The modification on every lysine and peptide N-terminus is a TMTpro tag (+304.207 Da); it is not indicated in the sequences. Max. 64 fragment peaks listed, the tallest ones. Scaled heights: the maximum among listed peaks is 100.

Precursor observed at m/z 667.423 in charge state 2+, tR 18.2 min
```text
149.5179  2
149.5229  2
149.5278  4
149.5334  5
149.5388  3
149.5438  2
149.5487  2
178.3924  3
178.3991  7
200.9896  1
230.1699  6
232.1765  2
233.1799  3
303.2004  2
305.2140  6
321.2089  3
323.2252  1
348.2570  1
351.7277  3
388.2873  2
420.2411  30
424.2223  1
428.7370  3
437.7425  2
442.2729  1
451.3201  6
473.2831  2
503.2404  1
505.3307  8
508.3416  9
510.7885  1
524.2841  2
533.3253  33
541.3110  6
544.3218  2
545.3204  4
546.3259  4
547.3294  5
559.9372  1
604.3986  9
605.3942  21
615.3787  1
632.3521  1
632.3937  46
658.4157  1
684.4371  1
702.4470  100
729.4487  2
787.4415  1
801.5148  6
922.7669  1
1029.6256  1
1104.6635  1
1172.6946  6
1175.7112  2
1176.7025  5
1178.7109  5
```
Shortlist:
  DIVPPGK	very strong, 99%
Molecular formula: C49[13C]14H106N10[15N]4O16
Calculated mass: 1332.8262 Da
Backbone bonds with an ion: 6 of 6
Interpreted peaks: 451.3201 -> y1 +K, 508.3416 -> y2 +G, 605.3942 -> y3 +P, 702.4470 -> y4 +P, 351.7277 -> y4(2+), 801.5148 -> y5 +V, 420.2411 -> b1 +D, 533.3253 -> b2 +I, 632.3937 -> b3 +V, 729.4487 -> b4 +P, 684.4371 -> y4-H2O, 505.3307 -> a2, 604.3986 -> a3, 658.4157 -> p-H2O(2+), 305.2140 -> cleaved tag

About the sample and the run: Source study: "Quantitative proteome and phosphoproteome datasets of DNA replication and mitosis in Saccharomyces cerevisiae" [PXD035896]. In terms of species, the sample is from Saccharomyces cerevisiae. The study profiles proteome and phosphoproteome changes during S-phase progression and mitotic arrest in budding yeast. Triplicate cultures were synchronized in G1 with alpha factor and released into fresh medium (harvested at 30 and 40 min, early and late S-phase) or into nocodazole (harvested at 90 min, mitotic arrest). Samples were multiplexed with TMT isobaric tags. Sample details: strain: W303; material: cells; genotype: wild type; medium: YEPD (yeast extract, peptone, glucose); method: TMT isobaric labelling. Enzyme: trypsin. Fragment ions were generated by HCD.